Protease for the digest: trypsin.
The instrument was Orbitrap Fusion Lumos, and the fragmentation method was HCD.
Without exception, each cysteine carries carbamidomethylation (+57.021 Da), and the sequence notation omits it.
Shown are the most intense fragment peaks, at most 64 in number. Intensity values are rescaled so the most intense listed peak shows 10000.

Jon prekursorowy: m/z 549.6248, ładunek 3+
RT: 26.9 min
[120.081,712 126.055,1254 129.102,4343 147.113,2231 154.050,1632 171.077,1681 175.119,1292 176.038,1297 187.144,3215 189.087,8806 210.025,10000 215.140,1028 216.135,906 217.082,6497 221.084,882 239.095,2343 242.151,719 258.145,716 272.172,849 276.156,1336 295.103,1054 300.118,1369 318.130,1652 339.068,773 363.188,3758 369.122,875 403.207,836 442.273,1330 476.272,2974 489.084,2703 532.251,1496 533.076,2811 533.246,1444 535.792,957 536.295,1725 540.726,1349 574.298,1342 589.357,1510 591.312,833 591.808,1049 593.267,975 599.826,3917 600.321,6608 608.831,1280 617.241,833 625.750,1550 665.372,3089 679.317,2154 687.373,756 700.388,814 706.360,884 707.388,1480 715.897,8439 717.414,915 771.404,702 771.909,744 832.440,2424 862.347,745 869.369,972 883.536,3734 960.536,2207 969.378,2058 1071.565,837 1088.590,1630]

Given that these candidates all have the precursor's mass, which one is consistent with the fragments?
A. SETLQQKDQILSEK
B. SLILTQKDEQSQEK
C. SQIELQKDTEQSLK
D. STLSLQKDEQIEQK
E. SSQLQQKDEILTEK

Chosen: A (SETLQQKDQILSEK).

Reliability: confident, 99%
Assignments: 129.102 [y1-H2O] | 147.113 [y1] | 187.144 [internal TL-CO] | 189.087 [a2] | 215.140 [internal TL] | 217.082 [b2] | 242.151 [internal LQ] | 258.145 [y2-H2O] | 276.156 [y2] | 300.118 [b3-H2O] | 318.130 [b3] | 363.188 [y3] | 476.272 [y4] | 535.792 [y9-H2O++] | 589.357 [y5] | 599.826 [y10-H2O++] | 600.321 [y10-NH3++] | 608.831 [y10++] | 665.372 [y11++] | 700.388 [y6-NH3] | 707.388 [y12-NH3++] | 715.897 [y12++] | 717.414 [y6] | 771.909 [y13-NH3++] | 832.440 [y7] | 960.536 [y8] | 1071.565 [y9-NH3] | 1088.590 [y9]